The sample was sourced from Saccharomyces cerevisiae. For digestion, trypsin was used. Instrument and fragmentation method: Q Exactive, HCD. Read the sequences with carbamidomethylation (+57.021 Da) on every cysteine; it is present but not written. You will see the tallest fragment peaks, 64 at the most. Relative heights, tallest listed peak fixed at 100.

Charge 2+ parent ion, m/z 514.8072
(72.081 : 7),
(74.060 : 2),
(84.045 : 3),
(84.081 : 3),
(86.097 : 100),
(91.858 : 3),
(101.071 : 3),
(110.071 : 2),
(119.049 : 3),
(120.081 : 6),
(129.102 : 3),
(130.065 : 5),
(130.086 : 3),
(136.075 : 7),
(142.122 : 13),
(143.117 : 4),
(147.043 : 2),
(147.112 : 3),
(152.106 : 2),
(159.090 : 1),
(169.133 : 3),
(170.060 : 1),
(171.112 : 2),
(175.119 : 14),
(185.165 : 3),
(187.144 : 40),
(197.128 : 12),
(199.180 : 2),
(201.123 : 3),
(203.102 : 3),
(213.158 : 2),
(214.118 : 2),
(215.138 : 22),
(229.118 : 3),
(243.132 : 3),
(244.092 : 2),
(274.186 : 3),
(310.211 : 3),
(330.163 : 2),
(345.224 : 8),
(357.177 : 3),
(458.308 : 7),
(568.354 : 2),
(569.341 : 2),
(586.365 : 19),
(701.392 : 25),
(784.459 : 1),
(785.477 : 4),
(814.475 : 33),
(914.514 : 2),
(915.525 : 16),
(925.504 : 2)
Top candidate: ITLDQLAVR
How sure: 0.99
Other candidates: none
PTMs: none; Chemical formula: C45H81N13O14; Calculated monoisotopic mass: 1027.6026 Da; Share of listed intensity explained: 80%; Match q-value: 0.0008; Observed mass: 1027.600 Da; Termini: one end was not made by the enzyme
Peak assignments:
(72.081 : 7) immonium V,
(74.060 : 2) immonium T,
(84.045 : 3) immonium Q-NH3,
(84.081 : 3) ?,
(86.097 : 100) immonium L/I,
(91.858 : 3) ?,
(101.071 : 3) immonium Q,
(110.071 : 2) ?,
(119.049 : 3) ?,
(120.081 : 6) ?,
(129.102 : 3) ?,
(130.065 : 5) ?,
(130.086 : 3) ?,
(136.075 : 7) ?,
(142.122 : 13) ?,
(143.117 : 4) internal-AV-CO,
(147.043 : 2) ?,
(147.112 : 3) ?,
(152.106 : 2) ?,
(159.090 : 1) ?,
(169.133 : 3) ?,
(170.060 : 1) ?,
(171.112 : 2) internal-AV,
(175.119 : 14) y1,
(185.165 : 3) ?,
(187.144 : 40) a2,
(197.128 : 12) b2-H2O,
(199.180 : 2) ?,
(201.123 : 3) internal-LD-CO,
(203.102 : 3) ?,
(213.158 : 2) ?,
(214.118 : 2) ?,
(215.138 : 22) b2,
(229.118 : 3) internal-LD,
(243.132 : 3) ?,
(244.092 : 2) internal-DQ,
(274.186 : 3) y2,
(310.211 : 3) b3-H2O,
(330.163 : 2) internal-TLD,
(345.224 : 8) y3,
(357.177 : 3) internal-LDQ,
(458.308 : 7) y4,
(568.354 : 2) ?,
(569.341 : 2) y5-NH3,
(586.365 : 19) y5,
(701.392 : 25) y6,
(784.459 : 1) ?,
(785.477 : 4) ?,
(814.475 : 33) y7,
(914.514 : 2) ?,
(915.525 : 16) y8,
(925.504 : 2) ?